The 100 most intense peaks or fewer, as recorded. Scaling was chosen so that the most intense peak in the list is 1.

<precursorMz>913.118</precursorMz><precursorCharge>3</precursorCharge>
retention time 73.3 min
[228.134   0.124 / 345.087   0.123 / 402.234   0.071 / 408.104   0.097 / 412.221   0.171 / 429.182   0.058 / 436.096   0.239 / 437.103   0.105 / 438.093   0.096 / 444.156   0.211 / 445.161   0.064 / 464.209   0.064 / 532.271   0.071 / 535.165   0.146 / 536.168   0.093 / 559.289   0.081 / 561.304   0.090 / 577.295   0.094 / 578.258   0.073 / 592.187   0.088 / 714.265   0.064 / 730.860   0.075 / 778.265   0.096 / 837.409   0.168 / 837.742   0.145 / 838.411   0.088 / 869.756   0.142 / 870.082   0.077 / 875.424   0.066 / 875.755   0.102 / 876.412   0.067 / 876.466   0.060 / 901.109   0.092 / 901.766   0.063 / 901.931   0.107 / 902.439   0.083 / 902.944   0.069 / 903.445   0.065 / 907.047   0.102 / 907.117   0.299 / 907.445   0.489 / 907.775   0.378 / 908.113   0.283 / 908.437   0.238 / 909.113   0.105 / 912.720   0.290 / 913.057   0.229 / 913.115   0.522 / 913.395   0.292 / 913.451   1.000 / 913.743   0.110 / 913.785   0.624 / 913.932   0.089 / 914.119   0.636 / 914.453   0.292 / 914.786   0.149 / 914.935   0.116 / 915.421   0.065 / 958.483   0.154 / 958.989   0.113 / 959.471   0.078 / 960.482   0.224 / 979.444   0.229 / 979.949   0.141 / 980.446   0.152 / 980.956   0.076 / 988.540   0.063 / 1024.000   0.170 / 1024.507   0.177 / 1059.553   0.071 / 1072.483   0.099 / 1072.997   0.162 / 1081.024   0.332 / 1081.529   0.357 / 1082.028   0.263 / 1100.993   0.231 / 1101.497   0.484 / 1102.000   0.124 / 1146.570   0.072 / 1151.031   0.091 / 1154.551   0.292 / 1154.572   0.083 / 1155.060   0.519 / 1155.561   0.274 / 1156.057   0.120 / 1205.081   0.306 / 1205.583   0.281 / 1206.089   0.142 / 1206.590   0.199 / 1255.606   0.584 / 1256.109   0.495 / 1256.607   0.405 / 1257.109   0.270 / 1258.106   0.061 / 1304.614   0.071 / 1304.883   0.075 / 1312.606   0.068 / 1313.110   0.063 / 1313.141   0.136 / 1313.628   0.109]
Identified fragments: b2 228.134, b4-H2O 412.221, b5-H2O 559.289, y4 561.304, b5 577.295, y12++ 730.860, y21+++ 837.409, y21+++ isotope 837.742, y22+++ 875.424, y22+++ isotope 875.755, y15++ 901.931, y15++ isotope 902.439, y15++ 2nd isotope 902.944, y15++ 3rd isotope 903.445, precursor-H2O+++ 907.117, precursor-H2O+++ isotope 907.445, precursor-H2O+++ 2nd isotope 907.775, precursor-H2O+++ 3rd isotope 908.113, precursor+++ 913.115, precursor+++ isotope 913.451, precursor+++ 2nd isotope 913.785, precursor+++ 3rd isotope 914.119, y16++ 958.483, y16++ isotope 958.989, y8 988.540, y17++ 1024.000, y17++ isotope 1024.507, y18++ 1081.024, y18++ isotope 1081.529, y18++ 2nd isotope 1082.028, b10-NH3 1146.570, y19++ 1154.551, y19++ isotope 1155.060, y19++ 2nd isotope 1155.561, y19++ 3rd isotope 1156.057, y20++ 1205.081, y20++ isotope 1205.583, y20++ 2nd isotope 1206.089, y20++ 3rd isotope 1206.590, y21++ 1255.606, y21++ isotope 1256.109, y21++ 2nd isotope 1256.607, y21++ 3rd isotope 1257.109, y22++ 1312.606, y22++ isotope 1313.110
Proposed peptide: INTTFNMLDLNHDGYIAKDEWVK (prob. 0.99)
Formula: C123H185N31O38S | Share of listed intensity explained: 62% | Cleavages seen: 11 of 22 | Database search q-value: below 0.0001

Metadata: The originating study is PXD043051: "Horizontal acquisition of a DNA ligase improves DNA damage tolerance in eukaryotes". Material from Adineta vaga was analysed. The sample: material: whole animal soluble protein extract. The peptides result from digestion with trypsin. Data acquired on timsTOF Pro.